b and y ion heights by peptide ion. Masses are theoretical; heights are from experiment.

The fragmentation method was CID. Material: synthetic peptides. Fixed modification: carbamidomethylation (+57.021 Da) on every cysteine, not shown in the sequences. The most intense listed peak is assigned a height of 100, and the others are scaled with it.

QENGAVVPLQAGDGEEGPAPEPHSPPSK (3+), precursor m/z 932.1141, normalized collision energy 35
428.250:4.0 <y4>;
429.173:1.0 <b4>;
488.248:3.0 <y9 2+>;
500.210:2.0 <b5>;
515.282:2.0 <y5>;
572.293:2.0 <y11 2+>;
599.278:2.0 <b6>;
600.804:4.0 <y12 2+>;
665.325:2.0 <y13 2+>;
698.347:2.0 <b7>;
749.394:5.0 <y7>;
758.357:11.0 <y15 2+>;
844.382:2.0 <y17 2+>;
879.900:4.0 <y18 2+>;
975.489:4.0 <y9>;
1048.998:100.0 <y21 2+>;
1098.532:48.0 <y22 2+>;
1143.579:2.0 <y11>;
1148.066:32.0 <y23 2+>;
1183.585:5.0 <y24 2+>;
1200.601:2.0 <y12>;
1212.095:7.0 <y25 2+>;
1269.117:16.0 <y26 2+>;
1515.707:2.0 <y15>

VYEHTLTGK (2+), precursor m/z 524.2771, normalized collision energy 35
204.134:9.0 <y2>;
260.160:1.0 <y5 2+>;
263.139:31.0 <b2>;
265.124:2.0 <b4 2+>;
305.182:17.0 <y3>;
315.648:3.0 <b5 2+>;
328.690:10.0 <y6 2+>;
372.190:2.0 <b6 2+>;
392.182:7.0 <b3>;
393.211:25.0 <y7 2+>;
418.266:13.0 <y4>;
422.714:3.0 <b7 2+>;
451.224:4.0 <b8 2+>;
474.743:92.0 <y8 2+>;
519.314:10.0 <y5>;
529.241:2.0 <b4>;
630.288:11.0 <b5>;
656.373:62.0 <y6>;
743.372:11.0 <b6>;
785.415:100.0 <y7>;
844.420:8.0 <b7>;
901.441:10.0 <b8>;
948.479:12.0 <y8>

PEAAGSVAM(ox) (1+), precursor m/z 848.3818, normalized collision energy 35
298.140:32.8 <b3>;
336.159:3.0 <y3>;
369.177:22.4 <b4>;
423.191:9.0 <y4>;
426.198:26.9 <b5>;
480.212:17.9 <y5>;
513.230:22.4 <b6>;
551.249:28.4 <y6>;
612.299:65.7 <b7>;
622.286:34.3 <y7>;
683.336:100.0 <b8>;
751.329:3.0 <y8>

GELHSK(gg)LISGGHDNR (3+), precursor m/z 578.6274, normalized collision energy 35
175.119:2.1 <y1>;
187.071:4.2 <b2>;
202.598:1.0 <y3 2+>;
262.627:3.1 <b5 2+>;
271.128:8.3 <y4 2+>;
289.162:61.4 <y2>;
299.638:5.2 <y5 2+>;
300.155:5.2 <b3>;
328.149:11.5 <y6 2+>;
371.665:29.2 <y7 2+>;
383.696:5.2 <b6 2+>;
404.189:9.4 <y3>;
428.207:17.7 <y8 2+>;
437.214:14.6 <b4>;
440.238:17.7 <b7 2+>;
484.749:12.5 <y9 2+>;
496.780:36.5 <b8 2+>;
524.246:19.8 <b5>;
540.296:81.2 <b9 2+>;
541.248:24.0 <y4>;
568.807:6.2 <b10 2+>;
597.317:3.1 <b11 2+>;
598.269:13.5 <y5>;
605.818:10.4 <y10 2+>;
649.334:36.5 <y11 2+>;
655.291:38.6 <y6>;
665.847:10.4 <b12 2+>;
717.863:32.3 <y12 2+>;
723.360:76.0 <b13 2+>;
742.323:100.0 <y7>;
766.384:21.9 <b6>;
774.406:12.5 <y13 2+>;
780.382:5.2 <b14 2+>;
838.927:5.2 <y14 2+>;
855.407:27.1 <y8>;
879.468:18.8 <b7>;
968.491:4.2 <y9>;
992.552:11.5 <b8>;
1079.584:2.1 <b9>;
1136.606:1.0 <b10>;
1193.627:1.0 <b11>

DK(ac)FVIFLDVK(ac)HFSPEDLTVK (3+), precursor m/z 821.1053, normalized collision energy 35
286.140:9.0 <b2>;
433.208:20.0 <b3>;
444.737:1.0 <y8 2+>;
460.313:2.0 <y4>;
532.277:11.0 <b4>;
586.801:4.0 <y10 2+>;
645.361:8.0 <b5>;
671.854:3.0 <y11 2+>;
713.890:4.0 <b11 2+>;
721.388:5.0 <y12 2+>;
778.901:13.0 <y13 2+>;
792.429:4.0 <b6>;
801.435:10.0 <y7>;
830.940:1.0 <b13 2+>;
835.443:10.0 <y14 2+>;
888.467:5.0 <y8>;
905.513:4.0 <b7>;
908.978:50.0 <y15 2+>;
965.520:74.0 <y16 2+>;
1015.054:59.0 <y17 2+>;
1020.540:1.0 <b8>;
1035.536:3.0 <y9>;
1088.588:100.0 <y18 2+>;
1172.595:2.0 <y10>;
1289.714:1.0 <b10>

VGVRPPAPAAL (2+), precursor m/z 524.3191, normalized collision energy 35
203.139:4.0 <y2>;
371.229:29.0 <y4>;
387.735:3.0 <b8 2+>;
412.267:6.0 <b4>;
423.253:22.0 <b9 2+>;
446.274:1.0 <y9 2+>;
458.772:100.0 <b10 2+>;
636.372:6.0 <y7>;
677.409:41.0 <b7>;
792.473:4.0 <y8>;
845.499:11.0 <b9>;
891.541:2.0 <y9>;
916.536:5.0 <b10>;
948.562:1.0 <y10>

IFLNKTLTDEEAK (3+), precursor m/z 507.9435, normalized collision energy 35
218.150:2.0 <y2>;
261.160:11.0 <b2>;
347.193:2.0 <y3>;
415.760:1.0 <b7 2+>;
476.235:2.0 <y4>;
574.793:4.0 <y10 2+>;
591.262:2.0 <y5>;
631.335:100.0 <y11 2+>;
652.840:4.0 <b11 2+>;
692.310:5.0 <y6>;
704.870:23.0 <y12 2+>;
717.429:1.0 <b6>;
830.513:1.0 <b7>

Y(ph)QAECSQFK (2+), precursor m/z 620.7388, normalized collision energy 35
294.181:6.0 <y2>;
372.096:38.0 <b2>;
422.240:3.0 <y3>;
443.133:12.0 <b3>;
499.224:4.0 <y8 2+>;
509.272:11.0 <y4>;
572.175:15.0 <b4>;
669.302:29.0 <y5>;
732.206:6.0 <b5>;
798.345:30.0 <y6>;
819.238:2.0 <b6>;
869.382:100.0 <y7>;
947.296:8.0 <b7>;
1094.365:7.0 <b8>